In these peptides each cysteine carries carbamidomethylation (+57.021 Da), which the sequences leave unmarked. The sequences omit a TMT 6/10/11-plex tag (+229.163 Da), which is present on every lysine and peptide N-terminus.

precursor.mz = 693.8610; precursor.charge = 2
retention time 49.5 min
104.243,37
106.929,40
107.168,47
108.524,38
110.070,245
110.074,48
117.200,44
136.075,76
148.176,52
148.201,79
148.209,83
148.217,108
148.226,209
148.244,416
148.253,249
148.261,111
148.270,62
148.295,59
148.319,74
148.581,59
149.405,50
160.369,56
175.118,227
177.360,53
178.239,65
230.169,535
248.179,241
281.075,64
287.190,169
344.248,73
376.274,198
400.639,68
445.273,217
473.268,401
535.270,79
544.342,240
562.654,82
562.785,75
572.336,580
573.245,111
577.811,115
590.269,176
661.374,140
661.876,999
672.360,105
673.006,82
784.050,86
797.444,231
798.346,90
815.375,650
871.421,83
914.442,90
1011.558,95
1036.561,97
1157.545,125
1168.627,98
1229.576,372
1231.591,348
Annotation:
- y1 +R, 175.118
- y5, 590.269
- y7 +PQ, 815.375
- y8 +V, 914.442
- b1 +G, 287.190
- b2 +W, 473.268
- b3 +V, 572.336
- b5 +PQ, 797.444
- y5-NH3, 573.245
- y7-NH3, 798.346
- a2, 445.273
- a3, 544.342
- intact tag, 230.169
ID: GWVPQPGCTR (confidence 0.99)
Modified residues: only the fixed ones
Precursor error: -0.2 ppm
Intensity explained: 38%
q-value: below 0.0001
Protein: Sushi domain-containing protein (CFH, A0ABI7ZF47)
Organism: Felis catus
Neutral mass: 1385.707 Da

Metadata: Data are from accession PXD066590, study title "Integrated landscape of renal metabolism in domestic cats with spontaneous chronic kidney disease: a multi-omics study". Material from Felis catus was analysed. Proteolysis: trypsin. Measurements were performed with Orbitrap Fusion Lumos as the instrument.